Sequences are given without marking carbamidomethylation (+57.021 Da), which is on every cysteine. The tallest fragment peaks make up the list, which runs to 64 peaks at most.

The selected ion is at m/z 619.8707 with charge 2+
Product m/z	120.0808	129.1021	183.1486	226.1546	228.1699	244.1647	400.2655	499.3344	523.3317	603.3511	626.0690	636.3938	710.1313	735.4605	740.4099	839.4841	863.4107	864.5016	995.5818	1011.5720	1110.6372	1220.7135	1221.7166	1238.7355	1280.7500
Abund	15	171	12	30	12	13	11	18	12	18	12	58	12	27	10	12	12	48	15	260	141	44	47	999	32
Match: KVFEVHVRPK, probability 99%
Elemental formula: C58H95N17O13 | Theoretical neutral mass: 1237.7295 Da | Error: -2.2 ppm | Intensity explained: 91% | Bond coverage: 8 of 9 | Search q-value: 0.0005 | Protein match: Intercellular adhesion molecule 2 (ICAM2, P13598) | Stretches of unproven order: P9-K10
Ions assigned: imm F 120.08, y1-H2O 129.10, y2-H2O 226.15, b2 228.17, y2 244.16, y3 400.27, y4 499.33, b5 603.35, y5 636.39, y6 735.46, b6 740.41, b7 839.48, y7 864.50, b8 995.58, y8 1011.57, y9 1110.64, precursor 1238.74

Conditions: Origin (species): Homo sapiens. Recorded for this sample: strain: Jurkat; material: cells; health: T-cell acute lymphoblastic leukemia; treatment: lysis with Triton X-100; dose: 0.113% (w/v); detergent concentration: high relative to critical micelle concentration; extract: HLA class I immunoprecipitation (W6/32); fraction: pooled odd fractions. Was there a digestion step? No, the peptides were measured without protease treatment. Note that the instrument was Orbitrap Fusion Lumos.